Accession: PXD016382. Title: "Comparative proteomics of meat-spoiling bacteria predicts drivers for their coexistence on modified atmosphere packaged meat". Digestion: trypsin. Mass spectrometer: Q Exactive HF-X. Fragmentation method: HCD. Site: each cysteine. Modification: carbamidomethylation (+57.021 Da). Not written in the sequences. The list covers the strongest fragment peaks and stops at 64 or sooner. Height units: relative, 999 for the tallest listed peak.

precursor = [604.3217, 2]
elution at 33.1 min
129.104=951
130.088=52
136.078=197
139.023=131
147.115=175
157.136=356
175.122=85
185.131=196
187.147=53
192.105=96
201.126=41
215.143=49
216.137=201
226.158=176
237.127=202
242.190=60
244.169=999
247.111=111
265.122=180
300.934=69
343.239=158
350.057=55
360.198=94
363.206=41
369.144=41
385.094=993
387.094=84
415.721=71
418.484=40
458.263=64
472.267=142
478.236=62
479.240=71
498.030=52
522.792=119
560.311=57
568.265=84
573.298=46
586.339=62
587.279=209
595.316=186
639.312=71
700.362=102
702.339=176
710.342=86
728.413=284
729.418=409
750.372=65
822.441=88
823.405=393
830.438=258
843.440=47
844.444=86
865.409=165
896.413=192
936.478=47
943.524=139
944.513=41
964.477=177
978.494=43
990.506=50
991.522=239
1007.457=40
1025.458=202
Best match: YTIKEDDVPK
Assignment confidence: 99%
Mods: none
Matched intensity: 47%
Bond coverage: 9 of 9
Protein: Glutamyl-tRNA reductase (hemA, A0AAW9JNL3)
Location: 21-30
Taxon: Carnobacterium maltaromaticum
Precursor neutral mass: 1206.629 Da
Marked peaks:
147.115  y1+
244.169  y2+
343.239  y3+
458.263  y4+
573.298  y5+
702.339  y6+
830.438  y7+
415.721  y7++
943.524  y8+
472.267  y8++
522.792  y9++
265.122  b2+
750.372  b6+
865.409  b7+
964.477  b8+
129.104  y1-H2O+
130.088  y1-NH3+
226.158  y2-H2O+
247.111  b2-H2O+
360.198  b3-H2O+
237.127  a2+
936.478  a8+
595.316  p-H2O++
136.078  immonium Y
Likely co-fragmented peptide: ALEGEAAYEEK (2+, m/z 605.29): b2+ 185.131, y5+ 639.312, y6+ 710.342, y8+ 896.413, y9+ 1025.458